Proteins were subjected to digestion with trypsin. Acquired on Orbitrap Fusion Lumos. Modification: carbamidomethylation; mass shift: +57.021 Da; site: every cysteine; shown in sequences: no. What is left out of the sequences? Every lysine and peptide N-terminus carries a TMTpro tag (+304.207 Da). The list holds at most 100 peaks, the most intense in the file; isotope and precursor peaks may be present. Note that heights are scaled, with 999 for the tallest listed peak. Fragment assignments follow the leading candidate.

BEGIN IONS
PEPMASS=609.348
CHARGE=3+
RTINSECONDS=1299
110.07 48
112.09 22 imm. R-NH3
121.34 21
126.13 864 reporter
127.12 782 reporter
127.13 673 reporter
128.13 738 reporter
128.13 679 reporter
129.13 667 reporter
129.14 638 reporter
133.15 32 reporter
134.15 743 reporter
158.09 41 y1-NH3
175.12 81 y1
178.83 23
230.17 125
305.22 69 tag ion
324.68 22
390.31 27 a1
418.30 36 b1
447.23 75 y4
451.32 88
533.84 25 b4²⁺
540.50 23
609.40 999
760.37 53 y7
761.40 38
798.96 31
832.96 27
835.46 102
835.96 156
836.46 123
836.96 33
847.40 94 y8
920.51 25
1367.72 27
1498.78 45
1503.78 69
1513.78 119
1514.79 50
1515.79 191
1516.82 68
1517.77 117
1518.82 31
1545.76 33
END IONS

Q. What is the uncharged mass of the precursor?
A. Subtract 1.00728 from the m/z and multiply the result by 3: 1825.022 Da.

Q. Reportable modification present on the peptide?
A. None.

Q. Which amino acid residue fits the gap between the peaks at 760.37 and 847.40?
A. The residue matching the gap of 87.03 is serine (S), residue mass 87.03.

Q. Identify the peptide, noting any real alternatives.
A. IKESPSEQGSR - firm